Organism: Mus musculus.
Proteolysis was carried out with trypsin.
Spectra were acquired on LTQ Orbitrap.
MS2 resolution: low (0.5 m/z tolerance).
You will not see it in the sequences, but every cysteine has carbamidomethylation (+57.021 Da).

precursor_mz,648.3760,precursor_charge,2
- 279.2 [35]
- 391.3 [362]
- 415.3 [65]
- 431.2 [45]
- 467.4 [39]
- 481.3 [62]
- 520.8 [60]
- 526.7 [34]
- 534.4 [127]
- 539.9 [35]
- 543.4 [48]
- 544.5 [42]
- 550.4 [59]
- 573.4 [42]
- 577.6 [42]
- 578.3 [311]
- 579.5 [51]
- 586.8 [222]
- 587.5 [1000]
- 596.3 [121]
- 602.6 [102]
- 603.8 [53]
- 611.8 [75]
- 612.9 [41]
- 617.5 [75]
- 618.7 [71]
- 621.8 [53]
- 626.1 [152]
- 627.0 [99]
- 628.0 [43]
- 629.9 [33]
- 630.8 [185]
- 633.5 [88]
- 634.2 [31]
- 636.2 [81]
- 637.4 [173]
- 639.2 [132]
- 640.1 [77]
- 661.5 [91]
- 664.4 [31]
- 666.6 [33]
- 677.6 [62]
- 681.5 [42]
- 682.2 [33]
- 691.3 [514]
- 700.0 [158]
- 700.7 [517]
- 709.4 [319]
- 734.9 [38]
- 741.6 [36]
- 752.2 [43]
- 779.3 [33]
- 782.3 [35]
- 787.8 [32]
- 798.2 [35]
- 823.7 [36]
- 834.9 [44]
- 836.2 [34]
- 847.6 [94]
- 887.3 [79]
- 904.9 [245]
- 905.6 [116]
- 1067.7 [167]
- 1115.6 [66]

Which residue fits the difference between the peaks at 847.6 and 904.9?
The interval measures 57.3 and matches glycine (G), residue mass 57.0.

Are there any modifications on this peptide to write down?
Yes, record a heavy SILAC label on R11.

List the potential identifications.
EVYGFLPVPLR[+6.0201] 99%

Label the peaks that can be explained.
- y3, 391.3
- y5, 587.5
- y6, 700.7
- y7, 847.6
- y8, 904.9
- y9, 1067.7
- y9++, 534.4
- b5, 596.3
- b6, 709.4
- b8, 905.6
- b10, 1115.6
- b4-H2O, 431.2
- b5-H2O, 578.3
- a6, 681.5
- parent-H2O++, 639.2
- b5-H2O isotope, 579.5

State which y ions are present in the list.
y3, y5, y6, y7, y8 and y9.

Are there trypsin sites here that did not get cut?
Missed sites: 0.

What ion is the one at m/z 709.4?
Peak m/z 709.4 -> b6: the first 6 residues (EVYGFL), charge 1+.